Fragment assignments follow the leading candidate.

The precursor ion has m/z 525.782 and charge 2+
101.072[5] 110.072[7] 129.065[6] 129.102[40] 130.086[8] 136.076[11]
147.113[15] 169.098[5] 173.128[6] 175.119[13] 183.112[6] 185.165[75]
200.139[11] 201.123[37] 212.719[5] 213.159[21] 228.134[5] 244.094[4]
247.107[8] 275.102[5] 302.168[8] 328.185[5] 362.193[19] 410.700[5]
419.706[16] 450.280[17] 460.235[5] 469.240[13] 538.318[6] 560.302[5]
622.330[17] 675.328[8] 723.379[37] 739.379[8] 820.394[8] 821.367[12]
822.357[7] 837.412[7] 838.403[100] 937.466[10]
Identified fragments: y7 838.403; a2 185.165; y6 723.379; b2 213.159; y6²⁺ 362.193; y5 622.330; y3 450.280; y7²⁺ 419.706; y8²⁺ 469.240; y1 175.119; y8 937.466; y7-H2O 820.394; b3 328.185; y8-H2O²⁺ 460.235; y7-H2O²⁺ 410.700
Best candidate: LVDTGDKFR (confidence 99%)
Formula: C46H75N13O15; Matched intensity: 60%; Cleavages seen: 6 of 8; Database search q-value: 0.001; Stretches of unproven order: G5-D6, K7-F8

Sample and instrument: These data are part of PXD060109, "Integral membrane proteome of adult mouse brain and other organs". Taxonomy: Mus musculus. Conditions of this sample: genotype: wild type; material: forebrain; extract: integral membrane fraction (carbonate-extracted); time: adult. Digestion protease: trypsin.